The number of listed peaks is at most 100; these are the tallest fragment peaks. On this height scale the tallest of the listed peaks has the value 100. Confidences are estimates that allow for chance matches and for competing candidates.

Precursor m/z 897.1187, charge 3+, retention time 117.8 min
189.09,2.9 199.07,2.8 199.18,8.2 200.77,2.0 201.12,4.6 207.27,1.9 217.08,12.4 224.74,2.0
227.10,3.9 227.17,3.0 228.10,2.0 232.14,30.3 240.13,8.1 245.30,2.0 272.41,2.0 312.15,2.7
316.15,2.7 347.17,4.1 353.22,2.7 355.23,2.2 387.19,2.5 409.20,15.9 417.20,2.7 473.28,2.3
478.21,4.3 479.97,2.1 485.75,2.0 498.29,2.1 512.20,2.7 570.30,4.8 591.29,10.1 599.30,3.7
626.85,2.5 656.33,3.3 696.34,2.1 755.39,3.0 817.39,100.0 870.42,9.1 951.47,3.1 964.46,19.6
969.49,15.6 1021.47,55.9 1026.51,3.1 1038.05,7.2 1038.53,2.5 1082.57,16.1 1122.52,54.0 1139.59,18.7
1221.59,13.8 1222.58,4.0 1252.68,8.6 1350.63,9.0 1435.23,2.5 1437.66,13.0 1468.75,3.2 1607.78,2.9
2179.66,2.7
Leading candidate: LLQEN[Deamidated]GVDVIGISEVTGFPEIMDGR
Probability correct: 98%
Alternatives: none found
PTMs: deamidation on N5 | Explained intensity: 87% | Backbone bonds with an ion: 20 of 24 | Protein match: Bifunctional purine biosynthesis protein PurH (purH, P12048) | Location: 39-63 | Species: Bacillus subtilis | Neutral mass: 2688.334 Da | Order taken from the database: E4-N5, P19-E20, G24-R25
Annotated peaks: {"y2": 232.14, "y3": 347.17, "y4": 478.21, "y5": 591.29, "y7": 817.39, "y7^2": 409.20, "y8": 964.46, "y9": 1021.47, "y10": 1122.52, "y11": 1221.59, "y12": 1350.63, "y13": 1437.66, "y15": 1607.78, "b2": 227.17, "b3": 355.23, "b5": 599.30, "b6": 656.33, "b7": 755.39, "b8": 870.42, "b9": 969.49, "b10": 1082.57, "b11": 1139.59, "b12": 1252.68, "b14": 1468.75, "b9-18": 951.47, "a2": 199.18, "int. SE-28": 189.09, "int. SE-18": 199.07, "int. IS": 201.12, "int. SE": 217.08, "int. PE": 227.10, "int. SEV": 316.15, "int. GISE": 387.19, "int. SEVT": 417.20}

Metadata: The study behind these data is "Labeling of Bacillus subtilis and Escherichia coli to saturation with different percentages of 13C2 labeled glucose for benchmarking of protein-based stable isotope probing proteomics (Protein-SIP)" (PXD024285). Species listed for the study: Escherichia coli and Bacillus subtilis subsp. subtilis 6051-HGW. Enzymatic digestion was performed using trypsin. How were the spectra acquired? On Q Exactive Plus, using HCD.